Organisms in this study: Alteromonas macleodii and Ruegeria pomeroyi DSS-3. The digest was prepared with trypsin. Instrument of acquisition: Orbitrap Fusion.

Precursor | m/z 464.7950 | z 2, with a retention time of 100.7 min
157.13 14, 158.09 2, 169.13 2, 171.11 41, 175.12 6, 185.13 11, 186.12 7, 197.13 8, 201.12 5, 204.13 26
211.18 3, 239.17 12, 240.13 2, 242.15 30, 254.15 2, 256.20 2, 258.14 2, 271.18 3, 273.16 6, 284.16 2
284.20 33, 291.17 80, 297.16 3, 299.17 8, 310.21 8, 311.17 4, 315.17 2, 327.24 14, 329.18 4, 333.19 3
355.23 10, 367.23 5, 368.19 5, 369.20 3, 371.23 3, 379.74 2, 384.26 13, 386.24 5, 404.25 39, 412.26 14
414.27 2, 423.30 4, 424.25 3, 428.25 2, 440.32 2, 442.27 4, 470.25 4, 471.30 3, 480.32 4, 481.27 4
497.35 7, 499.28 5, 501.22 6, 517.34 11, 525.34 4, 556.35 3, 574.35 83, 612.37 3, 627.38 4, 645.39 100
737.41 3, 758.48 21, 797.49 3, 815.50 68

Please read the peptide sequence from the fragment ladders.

Given a precursor m/z of 464.7950 and a charge of 2+, the neutral mass equals 927.575 Da.

y ladder from the C-terminus, baseline water + proton = 19.018:
y2 204.13: +185.11 = tentatively G + K, order unknown
y3 291.17: +87.04 = S
y4 404.25: +113.08 = L/I
y5 517.34: +113.09 = L/I
y6 574.35: +57.01 = G
y7 645.39: +71.04 = A
y8 758.48: +113.09 = L/I
y9 815.50: +57.02 = G
Difference between MH+ and the last y ion: 113.08 = L/I

Take a proton (1.007) as the start and read the b series from the N-terminus:
b2 171.11: +170.10 = tentatively A + V, or G + L/I, order unknown
b3 284.20: +113.09 = L/I
b4 355.23: +71.03 = A
b5 412.26: +57.03 = G
b6 525.34: +113.08 = L/I

These steps get as far as LGLAGLLS<gap 185.11>, leaving the gaps open. Leu and Ile weigh the same, so both are written L.

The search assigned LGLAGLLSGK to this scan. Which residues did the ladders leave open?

Gap 185.11 -> GK (185.116)
Calculated mass 927.575 Da; observed 927.575 Da.

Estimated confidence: high, 99%
What each peak is: 204.13 (y2); 291.17 (y3); 404.25 (y4); 517.34 (y5); 574.35 (y6); 645.39 (y7); 758.48 (y8); 379.74 (y8 2+); 815.50 (y9); 171.11 (b2); 284.20 (b3); 355.23 (b4); 412.26 (b5); 525.34 (b6); 186.12 (y2-H2O); 273.16 (y3-H2O); 386.24 (y4-H2O); 627.38 (y7-H2O); 371.23 (y8-NH3 2+); 797.49 (y9-H2O); 256.20 (a3); 327.24 (a4); 384.26 (a5); 497.35 (a6); 157.13 (int. LA-CO); 185.13 (int. LA); 201.12 (int. LS); 240.13 (int. LSG-H2O); 242.15 (int. GLA); 258.14 (int. LSG); 299.17 (int. GLAG)